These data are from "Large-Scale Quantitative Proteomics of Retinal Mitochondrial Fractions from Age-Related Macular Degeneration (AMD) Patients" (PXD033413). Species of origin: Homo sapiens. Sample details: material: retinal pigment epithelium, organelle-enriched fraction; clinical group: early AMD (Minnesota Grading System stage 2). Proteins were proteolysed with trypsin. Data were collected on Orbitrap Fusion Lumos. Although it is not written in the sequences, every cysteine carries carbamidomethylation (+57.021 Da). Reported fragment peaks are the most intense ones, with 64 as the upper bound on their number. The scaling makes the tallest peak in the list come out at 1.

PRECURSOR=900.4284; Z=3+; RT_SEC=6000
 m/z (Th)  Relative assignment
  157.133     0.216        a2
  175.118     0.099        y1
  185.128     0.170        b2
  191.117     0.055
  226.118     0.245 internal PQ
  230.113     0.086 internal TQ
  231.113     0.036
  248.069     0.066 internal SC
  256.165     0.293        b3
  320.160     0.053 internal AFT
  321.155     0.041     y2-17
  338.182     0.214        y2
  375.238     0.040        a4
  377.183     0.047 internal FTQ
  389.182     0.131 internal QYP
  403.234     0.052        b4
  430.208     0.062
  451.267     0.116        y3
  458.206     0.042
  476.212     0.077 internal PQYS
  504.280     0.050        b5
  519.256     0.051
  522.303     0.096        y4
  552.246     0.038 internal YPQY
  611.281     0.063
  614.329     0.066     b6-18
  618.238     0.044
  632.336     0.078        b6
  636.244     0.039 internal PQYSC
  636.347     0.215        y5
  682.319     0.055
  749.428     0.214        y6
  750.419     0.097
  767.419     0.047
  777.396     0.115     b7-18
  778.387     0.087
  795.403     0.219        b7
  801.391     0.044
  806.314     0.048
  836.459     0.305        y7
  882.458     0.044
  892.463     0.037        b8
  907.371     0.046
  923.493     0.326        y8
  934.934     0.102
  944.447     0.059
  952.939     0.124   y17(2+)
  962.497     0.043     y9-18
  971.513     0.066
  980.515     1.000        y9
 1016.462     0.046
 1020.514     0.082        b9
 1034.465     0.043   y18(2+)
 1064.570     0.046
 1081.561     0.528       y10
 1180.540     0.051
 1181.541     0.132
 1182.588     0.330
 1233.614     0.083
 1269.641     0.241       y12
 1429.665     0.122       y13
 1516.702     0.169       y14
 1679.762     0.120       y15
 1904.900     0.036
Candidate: AIAFTQYPQYSCSTTGSSLNAIYR
How sure: 99%
Alternatives: none close
Modifications: only the fixed ones; Monoisotopic mass: 2698.2697 Da; Explained intensity: 78%; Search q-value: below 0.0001; Species: Homo sapiens